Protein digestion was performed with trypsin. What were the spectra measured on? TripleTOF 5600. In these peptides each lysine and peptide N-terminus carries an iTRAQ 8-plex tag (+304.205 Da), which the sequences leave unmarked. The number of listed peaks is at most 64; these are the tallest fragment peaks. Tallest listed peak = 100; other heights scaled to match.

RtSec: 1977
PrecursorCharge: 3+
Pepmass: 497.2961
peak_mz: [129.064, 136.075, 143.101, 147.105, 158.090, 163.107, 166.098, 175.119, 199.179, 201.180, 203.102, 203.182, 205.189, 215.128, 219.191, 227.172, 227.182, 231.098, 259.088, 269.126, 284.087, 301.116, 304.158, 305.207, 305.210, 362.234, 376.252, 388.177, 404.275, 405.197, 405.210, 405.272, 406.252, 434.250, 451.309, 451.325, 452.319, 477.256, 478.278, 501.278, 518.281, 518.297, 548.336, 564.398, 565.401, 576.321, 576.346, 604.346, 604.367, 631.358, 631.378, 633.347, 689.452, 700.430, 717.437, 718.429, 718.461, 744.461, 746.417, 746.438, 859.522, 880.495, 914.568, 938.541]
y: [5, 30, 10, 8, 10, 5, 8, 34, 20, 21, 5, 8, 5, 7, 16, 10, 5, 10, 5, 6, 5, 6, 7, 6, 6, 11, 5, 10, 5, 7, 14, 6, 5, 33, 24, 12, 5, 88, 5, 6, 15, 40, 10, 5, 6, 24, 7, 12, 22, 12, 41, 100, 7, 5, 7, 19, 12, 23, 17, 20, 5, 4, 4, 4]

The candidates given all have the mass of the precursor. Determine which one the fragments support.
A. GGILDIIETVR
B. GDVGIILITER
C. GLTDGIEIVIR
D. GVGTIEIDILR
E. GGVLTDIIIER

Candidate B: GDVGIILITER.

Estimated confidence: 99%
Assignments: {"158.090": "y1-NH3+", "175.119": "y1+", "203.102": "internal TE-CO", "231.098": "internal TE", "304.158": "y2+", "305.210": "whole tag", "362.234": "b1+", "388.177": "y3-NH3+", "405.210": "y3+", "477.256": "b2+", "518.297": "y4+", "548.336": "a3+", "576.321": "b3+", "631.378": "y5+", "633.347": "b4+", "744.461": "y6+", "746.438": "b5+", "859.522": "b6+", "914.568": "y8+"}